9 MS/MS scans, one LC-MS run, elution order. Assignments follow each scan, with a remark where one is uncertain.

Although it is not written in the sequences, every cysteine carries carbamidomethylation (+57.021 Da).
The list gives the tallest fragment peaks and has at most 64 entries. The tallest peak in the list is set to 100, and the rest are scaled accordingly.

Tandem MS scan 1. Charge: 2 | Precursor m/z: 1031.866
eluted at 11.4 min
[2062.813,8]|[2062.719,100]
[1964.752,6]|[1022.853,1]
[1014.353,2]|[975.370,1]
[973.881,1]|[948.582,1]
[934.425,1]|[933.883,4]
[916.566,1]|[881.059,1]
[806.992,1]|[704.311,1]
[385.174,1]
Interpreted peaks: nothing assigned
Top hit: unidentified

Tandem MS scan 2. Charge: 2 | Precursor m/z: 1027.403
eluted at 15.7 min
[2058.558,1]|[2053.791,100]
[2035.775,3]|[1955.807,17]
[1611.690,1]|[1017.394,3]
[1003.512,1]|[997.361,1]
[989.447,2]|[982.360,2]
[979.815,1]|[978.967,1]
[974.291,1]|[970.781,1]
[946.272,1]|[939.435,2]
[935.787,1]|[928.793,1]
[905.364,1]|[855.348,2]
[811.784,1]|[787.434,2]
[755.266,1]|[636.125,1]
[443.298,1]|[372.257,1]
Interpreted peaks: {"372.257": "y3 +PKK", "443.298": "y4 +A", "787.434": "y7 +ETN", "1003.512": "y9 +SE", "1611.690": "y14-NH3", "905.364": "b16-H3PO4^2+", "2053.791": "precursor"}
Top hit: S[Phospho]EEISES[Phospho]ESEETNAPKK - 0.40; or S[Phospho]EEIS[Phospho]ESESEETNAPKK - 0.30; or SEEIS[Phospho]ES[Phospho]ESEETNAPKK - 0.15; or something unlisted - 0.15

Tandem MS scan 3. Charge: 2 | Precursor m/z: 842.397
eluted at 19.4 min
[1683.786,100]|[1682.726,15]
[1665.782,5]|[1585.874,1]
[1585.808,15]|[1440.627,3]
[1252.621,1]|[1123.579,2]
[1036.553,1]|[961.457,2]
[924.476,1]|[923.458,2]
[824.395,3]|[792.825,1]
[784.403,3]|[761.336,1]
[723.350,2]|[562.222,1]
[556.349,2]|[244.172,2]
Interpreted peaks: {"556.349": "y5", "723.350": "y6 +S[Phospho]", "824.395": "y7 +T", "923.458": "y8 +V", "1036.553": "y9 +L", "1123.579": "y10 +S", "1252.621": "y11 +E", "761.336": "b7", "961.457": "b9 +VT", "1440.627": "b13", "1683.786": "precursor"}
Top hit: SESQESLVTS[Phospho]PSKPK - 0.90
Theoretical neutral mass: 1682.7764 Da | Cleavages seen: 8 of 14

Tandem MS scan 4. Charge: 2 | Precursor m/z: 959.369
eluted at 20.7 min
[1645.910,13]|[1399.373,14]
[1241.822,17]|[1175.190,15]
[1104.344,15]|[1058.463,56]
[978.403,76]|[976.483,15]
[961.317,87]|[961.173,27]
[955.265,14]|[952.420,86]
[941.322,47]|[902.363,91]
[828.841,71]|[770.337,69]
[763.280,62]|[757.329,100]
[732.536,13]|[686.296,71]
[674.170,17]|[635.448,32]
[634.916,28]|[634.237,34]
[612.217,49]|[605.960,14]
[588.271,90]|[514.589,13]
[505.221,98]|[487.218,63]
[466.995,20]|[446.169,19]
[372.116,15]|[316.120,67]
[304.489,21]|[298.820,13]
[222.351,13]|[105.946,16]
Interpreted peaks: {"634.237": "y6", "763.280": "y7 +E", "487.218": "b5", "588.271": "b6 +T"}
Top hit: TAENATS[Phospho]GETLEENEAGD - 0.75; or TAENATSGET[Phospho]LEENEAGD - 0.10; or something unlisted - 0.15

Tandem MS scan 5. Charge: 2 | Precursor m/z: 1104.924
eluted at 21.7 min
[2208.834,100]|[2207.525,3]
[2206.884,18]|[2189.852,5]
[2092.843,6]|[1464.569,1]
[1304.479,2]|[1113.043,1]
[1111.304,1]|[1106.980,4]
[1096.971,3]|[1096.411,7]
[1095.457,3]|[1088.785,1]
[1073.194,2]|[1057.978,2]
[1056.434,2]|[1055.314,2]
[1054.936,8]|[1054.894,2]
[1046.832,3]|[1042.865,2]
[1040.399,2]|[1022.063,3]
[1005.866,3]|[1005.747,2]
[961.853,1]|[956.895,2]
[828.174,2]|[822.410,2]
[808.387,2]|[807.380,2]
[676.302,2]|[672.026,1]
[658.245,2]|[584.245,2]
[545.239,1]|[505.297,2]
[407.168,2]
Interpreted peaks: {"807.380": "y7", "961.853": "y18^2+", "545.239": "b6", "584.245": "b7-H2O", "1304.479": "b14-H3PO4", "1096.411": "precursor-NH3^2+", "2208.834": "precursor"}
Top hit: AQSNGSGNGSDS[Phospho]EMDTSSLER - 0.30; or AQSNGSGNGS[Phospho]DSEMDTSSLER - 0.20; or something unlisted - 0.50

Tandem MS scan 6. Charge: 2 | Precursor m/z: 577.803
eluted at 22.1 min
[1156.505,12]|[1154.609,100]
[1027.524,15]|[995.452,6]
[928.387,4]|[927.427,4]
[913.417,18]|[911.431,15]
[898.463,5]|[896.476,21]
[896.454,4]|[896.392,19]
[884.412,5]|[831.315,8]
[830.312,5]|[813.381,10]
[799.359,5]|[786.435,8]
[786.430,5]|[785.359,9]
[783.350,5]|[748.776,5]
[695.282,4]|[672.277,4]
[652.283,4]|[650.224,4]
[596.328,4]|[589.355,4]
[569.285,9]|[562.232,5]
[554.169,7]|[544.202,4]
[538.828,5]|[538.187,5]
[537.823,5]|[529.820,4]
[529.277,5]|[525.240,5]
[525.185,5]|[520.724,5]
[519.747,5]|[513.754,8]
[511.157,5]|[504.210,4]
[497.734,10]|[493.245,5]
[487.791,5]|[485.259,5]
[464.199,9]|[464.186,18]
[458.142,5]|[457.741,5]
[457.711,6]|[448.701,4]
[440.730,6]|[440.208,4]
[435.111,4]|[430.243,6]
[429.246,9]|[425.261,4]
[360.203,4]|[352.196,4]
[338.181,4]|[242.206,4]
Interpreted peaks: {"429.246": "y5", "672.277": "y6 +Y[Phospho]", "785.359": "y7 +I", "913.417": "y8 +Q", "513.754": "y9^2+ +L", "911.431": "b8", "896.392": "y8-NH3", "448.701": "y8-NH3^2+", "569.285": "precursor-NH3^2+"}
Top hit: KLQIY[Phospho]GAGPK - 0.99
Theoretical neutral mass: 1153.5897 Da | Cleavages seen: 6 of 9

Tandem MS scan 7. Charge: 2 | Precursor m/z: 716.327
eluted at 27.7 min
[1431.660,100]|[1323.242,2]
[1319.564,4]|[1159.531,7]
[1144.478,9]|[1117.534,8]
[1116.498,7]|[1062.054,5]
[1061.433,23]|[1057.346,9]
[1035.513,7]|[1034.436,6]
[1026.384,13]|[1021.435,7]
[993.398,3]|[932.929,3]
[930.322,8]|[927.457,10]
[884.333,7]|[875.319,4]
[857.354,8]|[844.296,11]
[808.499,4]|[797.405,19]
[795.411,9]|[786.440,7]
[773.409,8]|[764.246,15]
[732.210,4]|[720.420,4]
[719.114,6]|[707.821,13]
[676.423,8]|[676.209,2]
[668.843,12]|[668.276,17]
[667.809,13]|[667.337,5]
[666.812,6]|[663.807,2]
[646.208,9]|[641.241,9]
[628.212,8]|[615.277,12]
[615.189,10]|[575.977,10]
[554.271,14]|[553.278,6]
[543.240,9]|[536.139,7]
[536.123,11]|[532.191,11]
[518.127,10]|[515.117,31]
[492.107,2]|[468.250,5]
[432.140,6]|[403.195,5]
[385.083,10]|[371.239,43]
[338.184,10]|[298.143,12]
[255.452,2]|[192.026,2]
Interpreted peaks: {"371.239": "y3 +PVR", "786.440": "y7", "1116.498": "y9 +SY[Phospho]", "646.208": "b5", "1061.433": "b9", "298.143": "b3-H2O", "628.212": "b5-H2O", "930.322": "b8-H2O", "667.337": "precursor-H3PO4^2+", "707.821": "precursor-NH3^2+"}
Top hit: LSDSY[Phospho]SNTLPVR - 0.75; or something unlisted - 0.25

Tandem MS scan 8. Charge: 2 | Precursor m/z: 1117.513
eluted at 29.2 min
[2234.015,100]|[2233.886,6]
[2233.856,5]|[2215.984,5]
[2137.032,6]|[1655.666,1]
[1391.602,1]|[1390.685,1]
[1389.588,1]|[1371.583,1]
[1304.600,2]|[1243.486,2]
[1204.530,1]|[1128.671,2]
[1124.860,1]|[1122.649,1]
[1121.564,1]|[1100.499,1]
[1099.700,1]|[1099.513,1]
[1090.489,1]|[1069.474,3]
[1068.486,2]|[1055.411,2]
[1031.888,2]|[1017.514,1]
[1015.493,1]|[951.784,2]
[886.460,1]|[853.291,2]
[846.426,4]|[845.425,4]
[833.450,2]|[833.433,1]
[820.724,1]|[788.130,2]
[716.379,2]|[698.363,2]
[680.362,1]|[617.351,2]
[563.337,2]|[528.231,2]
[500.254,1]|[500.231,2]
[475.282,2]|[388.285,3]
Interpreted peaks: {"475.282": "y4", "833.433": "y8", "1389.588": "y13", "716.379": "b7", "845.425": "b8 +E", "1371.583": "y13-H2O", "698.363": "b7-H2O", "1015.493": "b10-H2O", "1655.666": "b16-NH3", "846.426": "b8 isotope"}
Top hit: VSITSEVESTSNS[Phospho]PSSSSLQK - 0.35; or VSITSEVES[Phospho]TSNSPSSSSLQK - 0.10; or VSITSEVESTS[Phospho]NSPSSSSLQK - 0.05; or something unlisted - 0.50

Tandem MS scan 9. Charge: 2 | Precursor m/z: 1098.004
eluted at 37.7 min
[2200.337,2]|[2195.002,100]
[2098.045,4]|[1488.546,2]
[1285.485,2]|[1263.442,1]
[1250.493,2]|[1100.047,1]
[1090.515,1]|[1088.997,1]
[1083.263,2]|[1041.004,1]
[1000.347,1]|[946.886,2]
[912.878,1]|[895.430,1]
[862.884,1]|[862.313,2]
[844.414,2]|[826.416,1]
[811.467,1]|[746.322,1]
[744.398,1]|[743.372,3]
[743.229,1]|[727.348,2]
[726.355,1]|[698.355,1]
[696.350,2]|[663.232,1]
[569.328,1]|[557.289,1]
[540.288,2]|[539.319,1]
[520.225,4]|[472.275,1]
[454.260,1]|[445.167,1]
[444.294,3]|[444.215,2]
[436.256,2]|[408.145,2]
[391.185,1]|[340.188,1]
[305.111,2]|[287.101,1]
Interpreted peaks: {"391.185": "y3 +EDK", "520.225": "y4 +E", "746.322": "y6 +PE", "1000.347": "y8 +SS[Phospho]", "1285.485": "y11 +STP", "912.878": "y16^2+", "472.275": "b5", "569.328": "b6 +P", "811.467": "b8 +EI", "454.260": "b5-H2O", "1088.997": "precursor-H2O^2+", "2195.002": "precursor"}
Top hit: LGSLTPEIVSTPSS[Phospho]PEEEDK - 0.65; or LGSLTPEIVSTPS[Phospho]SPEEEDK - 0.20; or something unlisted - 0.15

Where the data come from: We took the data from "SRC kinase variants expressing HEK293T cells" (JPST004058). Sample source (organism): Homo sapiens. Sample conditions: strain: HEK293T; material: cell lysate; extract: TiO2 phosphopeptide enrichment. Enzymatic digestion was performed using trypsin.